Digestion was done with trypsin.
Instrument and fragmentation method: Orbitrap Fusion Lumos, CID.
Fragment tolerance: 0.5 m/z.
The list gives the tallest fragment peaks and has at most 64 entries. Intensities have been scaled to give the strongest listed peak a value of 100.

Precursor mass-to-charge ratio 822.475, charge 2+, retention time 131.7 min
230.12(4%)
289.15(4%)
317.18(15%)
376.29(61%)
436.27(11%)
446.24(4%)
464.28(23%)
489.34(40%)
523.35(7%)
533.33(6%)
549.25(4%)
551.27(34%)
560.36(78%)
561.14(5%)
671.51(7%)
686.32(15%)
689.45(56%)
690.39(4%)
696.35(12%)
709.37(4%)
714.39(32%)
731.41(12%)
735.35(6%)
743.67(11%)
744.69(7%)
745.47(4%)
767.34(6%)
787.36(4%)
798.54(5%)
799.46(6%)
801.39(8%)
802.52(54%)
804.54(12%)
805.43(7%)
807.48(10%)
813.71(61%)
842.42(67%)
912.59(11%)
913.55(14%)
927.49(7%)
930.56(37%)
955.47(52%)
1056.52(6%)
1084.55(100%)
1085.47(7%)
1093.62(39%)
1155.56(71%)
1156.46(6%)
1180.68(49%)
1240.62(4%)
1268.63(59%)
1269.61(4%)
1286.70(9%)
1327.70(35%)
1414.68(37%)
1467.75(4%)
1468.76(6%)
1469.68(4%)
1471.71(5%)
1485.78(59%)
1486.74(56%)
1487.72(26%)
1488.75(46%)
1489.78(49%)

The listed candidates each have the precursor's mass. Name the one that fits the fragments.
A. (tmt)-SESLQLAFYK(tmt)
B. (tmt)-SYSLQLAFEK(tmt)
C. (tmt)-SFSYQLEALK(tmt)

Answer: C

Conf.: almost certain
Fragment matches:
289.15,a1
317.18,b1
376.29,y1
436.27,a2
446.24,b2-H2O
464.28,b2
489.34,y2
523.35,a3
533.33,b3-H2O
551.27,b3
560.36,y3
671.51,y4-H2O
686.32,a4
689.45,y4
690.39,y4+i
696.35,b4-H2O
714.39,b4
802.52,y5
813.71,prec-H2O²⁺
842.42,b5
912.59,y6-H2O
913.55,y6-NH3
927.49,a6
930.56,y6
955.47,b6
1056.52,a7
1084.55,b7
1085.47,b7+i
1093.62,y7
1155.56,b8
1156.46,b8+i
1180.68,y8
1240.62,a9
1268.63,b9
1269.61,b9+i
1327.70,y9